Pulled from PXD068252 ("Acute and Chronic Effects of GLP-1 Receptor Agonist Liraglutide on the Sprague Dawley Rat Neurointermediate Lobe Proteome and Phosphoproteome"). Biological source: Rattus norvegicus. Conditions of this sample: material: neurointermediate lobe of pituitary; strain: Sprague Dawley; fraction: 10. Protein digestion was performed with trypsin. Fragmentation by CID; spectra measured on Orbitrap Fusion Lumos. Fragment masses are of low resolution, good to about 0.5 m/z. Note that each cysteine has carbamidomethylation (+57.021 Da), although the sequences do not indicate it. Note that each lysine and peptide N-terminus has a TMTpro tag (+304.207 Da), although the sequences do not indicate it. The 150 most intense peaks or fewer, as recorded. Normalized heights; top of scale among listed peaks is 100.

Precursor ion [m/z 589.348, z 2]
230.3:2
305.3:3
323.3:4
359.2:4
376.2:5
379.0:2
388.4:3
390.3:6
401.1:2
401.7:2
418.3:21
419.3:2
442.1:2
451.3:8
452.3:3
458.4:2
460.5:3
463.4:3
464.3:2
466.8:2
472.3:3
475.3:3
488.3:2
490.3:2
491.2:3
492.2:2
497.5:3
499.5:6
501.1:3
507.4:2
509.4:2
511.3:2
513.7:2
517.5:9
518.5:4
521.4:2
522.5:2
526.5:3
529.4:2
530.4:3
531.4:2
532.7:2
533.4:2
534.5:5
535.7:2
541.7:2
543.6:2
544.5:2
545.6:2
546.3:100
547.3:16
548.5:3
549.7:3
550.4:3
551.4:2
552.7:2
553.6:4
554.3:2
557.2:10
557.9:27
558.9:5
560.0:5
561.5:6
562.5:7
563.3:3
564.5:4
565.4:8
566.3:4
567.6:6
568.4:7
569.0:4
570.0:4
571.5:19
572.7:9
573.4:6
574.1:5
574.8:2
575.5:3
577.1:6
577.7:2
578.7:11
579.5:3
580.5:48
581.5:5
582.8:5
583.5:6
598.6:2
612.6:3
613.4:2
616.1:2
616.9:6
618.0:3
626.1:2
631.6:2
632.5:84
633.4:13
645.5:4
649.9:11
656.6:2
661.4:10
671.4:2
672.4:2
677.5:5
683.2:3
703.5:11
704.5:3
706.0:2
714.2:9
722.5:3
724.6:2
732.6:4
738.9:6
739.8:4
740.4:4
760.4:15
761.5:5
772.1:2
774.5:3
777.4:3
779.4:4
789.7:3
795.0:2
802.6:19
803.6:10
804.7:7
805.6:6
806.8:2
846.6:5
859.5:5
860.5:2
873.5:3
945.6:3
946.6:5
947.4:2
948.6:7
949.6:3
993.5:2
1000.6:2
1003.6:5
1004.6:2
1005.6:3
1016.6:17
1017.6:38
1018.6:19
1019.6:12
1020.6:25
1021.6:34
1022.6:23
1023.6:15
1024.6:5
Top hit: LVN(deam)AVGSGR, probability 0.99
PTMs: deamidation on N3
Chemical formula: C44[13C]7H89N13[15N]2O16
Share of listed intensity explained: 39%
Protein: Secretogranin-2 (Scg2, P10362)
Organism: Rattus norvegicus
Measured neutral mass: 1176.681 Da
Fragment assignments: 376.2 is y4, 390.3 is a1, 418.3 is b1, 419.3 is b1 M+1, 475.3 is y5, 499.5 is b2-H2O, 517.5 is b2, 546.3 is y6, 547.3 is y6 M+1, 580.5 is precursor-H2O++, 632.5 is b3, 633.4 is b3 M+1, 661.4 is y7, 703.5 is b4, 704.5 is b4 M+1, 760.4 is y8, 761.5 is y8 M+1, 802.6 is b5, 803.6 is b5 M+1, 859.5 is b6, 860.5 is b6 M+1, 946.6 is b7, 947.4 is b7 M+1, 1003.6 is b8, 1004.6 is b8 M+1